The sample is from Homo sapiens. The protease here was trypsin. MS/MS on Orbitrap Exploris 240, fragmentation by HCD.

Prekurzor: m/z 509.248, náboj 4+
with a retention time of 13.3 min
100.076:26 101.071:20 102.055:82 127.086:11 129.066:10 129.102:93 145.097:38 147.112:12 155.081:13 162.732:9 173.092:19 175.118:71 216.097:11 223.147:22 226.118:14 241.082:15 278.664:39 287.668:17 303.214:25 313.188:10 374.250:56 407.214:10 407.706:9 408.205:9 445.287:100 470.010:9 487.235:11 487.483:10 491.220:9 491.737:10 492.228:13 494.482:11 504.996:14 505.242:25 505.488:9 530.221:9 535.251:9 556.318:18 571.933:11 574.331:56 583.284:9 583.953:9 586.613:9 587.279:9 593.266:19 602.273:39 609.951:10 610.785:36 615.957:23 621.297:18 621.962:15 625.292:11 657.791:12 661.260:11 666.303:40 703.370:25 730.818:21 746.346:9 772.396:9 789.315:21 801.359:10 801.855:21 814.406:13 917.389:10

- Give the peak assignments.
  y1 (175.118); y2 (303.214); y3 (374.250); y4 (445.287); y4++ (223.147); y5 (574.331); y5++ (287.668); y6 (703.370); y12++ (746.346); y14+++ (583.284); y15+++ (621.297); b2 (173.092); b10++ (602.273); b11++ (666.303); b12++ (730.818); y5-H2O (556.318); y5-H2O++ (278.664); y7-NH3 (814.406); y7-H2O++ (407.214); y7-NH3++ (407.706); y13-NH3++ (801.855); b2-H2O (155.081); b10-H2O++ (593.266); b11-NH3++ (657.791); a2 (145.097); int. TN (216.097); int. REED (530.221); imm Q (101.071); imm E (102.055); y7-NH3++ isotope (408.205)

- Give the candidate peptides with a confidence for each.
  ATNKQMREEDQEEAAKR
Confidence: 0.99
Not ruled out: none found

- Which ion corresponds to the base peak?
  m/z: 445.287 | Ion: y4 | Description: the last 4 residues (AAKR), charge 1+